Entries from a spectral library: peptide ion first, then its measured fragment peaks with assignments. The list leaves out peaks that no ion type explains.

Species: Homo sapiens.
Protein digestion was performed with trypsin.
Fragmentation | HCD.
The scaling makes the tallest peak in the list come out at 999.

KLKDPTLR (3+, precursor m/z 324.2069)
```
[158.093, 16] "y1-17"
[171.113, 26] "internal PT-28"
[175.120, 294] "y1"
[199.109, 25] "internal PT"
[225.160, 35] "b2-17"
[234.645, 487] "b4-17(2+)"
[242.187, 90] "b2"
[243.159, 133] "b4(2+)"
[243.656, 303] "y4(2+)"
[244.130, 35] "internal KD"
[271.176, 32] "y2-17"
[283.172, 35] "b5-17(2+)"
[288.204, 437] "y2"
[318.532, 330] "precursor-17(3+)"
[357.213, 190] "internal LKD"
[365.217, 101] "y6(2+)"
[371.245, 54] "y3-18"
[389.251, 406] "y3"
[412.756, 33] "y7-18(2+)"
[421.759, 145] "y7(2+)"
[467.298, 68] "b4-18"
[468.292, 205] "y4-18"
[485.311, 18] "b4"
[486.305, 999] "y4"
[583.317, 28] "y5-18"
[601.332, 253] "y5"
```
Reliability: 0.99

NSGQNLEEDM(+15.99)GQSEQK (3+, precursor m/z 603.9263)
```
[101.071, 256] "imm(Q)"
[102.055, 589] "imm(E)"
[129.102, 940] "y1-18"
[130.086, 151] "y1-17"
[147.113, 999] "y1"
[174.087, 261] "a2"
[186.087, 164] "internal GQ"
[199.071, 143] "internal SE-18"
[202.082, 524] "b2"
[217.082, 176] "internal SE"
[257.160, 180] "y2-18"
[258.144, 493] "y2-17"
[275.172, 301] "y2"
[300.132, 199] "internal GQN"
[491.243, 746] "y4"
[501.203, 334] "b5"
[614.294, 160] "b6"
[619.305, 210] "y5"
[676.320, 907] "y6"
[938.376, 287] "y8"
[1067.412, 240] "y9"
```
Reliability: 0.99

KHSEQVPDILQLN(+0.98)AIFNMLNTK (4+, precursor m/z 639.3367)
```
[120.080, 999] "imm(F)"
[129.102, 196] "y1-18"
[147.112, 103] "y1"
[197.128, 105] "internal VP"
[213.086, 657] "internal PD"
[229.117, 151] "internal DI"
[242.149, 295] "internal LQ"
[248.160, 215] "y2"
[262.117, 288] "internal FN"
[266.160, 120] "b2"
[300.156, 133] "internal LN(+0.98)A"
[326.169, 539] "internal PDI"
[345.175, 145] "y3-17"
[355.182, 122] "b6(2+)"
[355.232, 91] "internal ILQ"
[359.173, 104] "internal NML"
[362.201, 505] "y3"
[393.157, 96] "internal FNM"
[439.255, 237] "internal PDIL"
[461.223, 347] "b8(2+)"
[475.285, 555] "y4"
[517.765, 762] "b9(2+)"
[567.312, 312] "internal PDILQ"
[574.308, 364] "b10(2+)"
[606.325, 494] "y5"
[610.291, 185] "b5"
[629.826, 97] "b11-17(2+)"
[680.393, 141] "internal PDILQL"
[691.349, 176] "b6-18"
[692.339, 118] "b6-17"
[694.877, 200] "b12(2+)"
[695.377, 244] "b12(2+) M+1"
[703.341, 221] "y6-17"
[709.359, 775] "b6"
[720.368, 920] "y6"
[787.907, 160] "b14(2+)"
[850.413, 144] "y7-17"
[867.436, 989] "y7"
[921.441, 247] "b8"
[980.518, 270] "y8"
[1034.524, 382] "b9"
[1147.606, 193] "b10"
[1166.586, 150] "y10"
```
Reliability: 0.98